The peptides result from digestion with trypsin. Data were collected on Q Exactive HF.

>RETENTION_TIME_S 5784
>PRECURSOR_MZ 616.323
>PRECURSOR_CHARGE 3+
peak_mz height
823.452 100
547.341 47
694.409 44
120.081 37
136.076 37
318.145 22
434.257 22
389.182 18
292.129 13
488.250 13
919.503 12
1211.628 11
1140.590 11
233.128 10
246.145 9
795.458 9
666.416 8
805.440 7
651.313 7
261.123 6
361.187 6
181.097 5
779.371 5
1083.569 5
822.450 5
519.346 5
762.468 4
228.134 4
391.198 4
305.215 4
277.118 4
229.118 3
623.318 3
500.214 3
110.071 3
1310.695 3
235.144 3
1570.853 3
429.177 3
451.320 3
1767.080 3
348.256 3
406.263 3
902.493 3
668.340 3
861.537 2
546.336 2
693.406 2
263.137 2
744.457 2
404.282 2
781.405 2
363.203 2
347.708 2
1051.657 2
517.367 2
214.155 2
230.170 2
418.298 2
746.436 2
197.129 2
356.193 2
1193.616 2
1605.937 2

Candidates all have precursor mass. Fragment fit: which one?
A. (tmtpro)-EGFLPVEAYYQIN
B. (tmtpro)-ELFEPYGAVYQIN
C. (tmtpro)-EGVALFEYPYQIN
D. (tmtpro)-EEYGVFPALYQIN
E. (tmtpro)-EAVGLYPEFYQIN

B fits best. Count of matched b and y ions: 3 for A, 9 for B, 3 for C, 3 for D and 3 for E.

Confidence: secure
Peak annotations:
y(2) +IN 246.15
b(1) +(tmtpro)-E 434.26
b(2) +L 547.34
b(3) +F 694.41
b(4) +E 823.45
b(6) +PY 1083.57
b(7) +G 1140.59
b(8) +A 1211.63
b(9) +V 1310.70
y(2)-H2O 228.13
y(2)-NH3 229.12
y(3)-H2O 356.19
b(4)-H2O 805.44
b(5)-H2O 902.49
b(8)-H2O 1193.62
a(1) 406.26
a(2) 519.35
a(3) 666.42
a(4) 795.46
int. PY-CO 233.13
int. VY-CO 235.14
int. PY 261.12
int. VY 263.14
int. FE 277.12
int. YQ 292.13
int. PYG 318.15
int. PYGA 389.18
int. VYQ 391.20
int. PYGAV 488.25
int. PYGAVY 651.31
imm. F 120.08
imm. Y 136.08
tag ion 305.22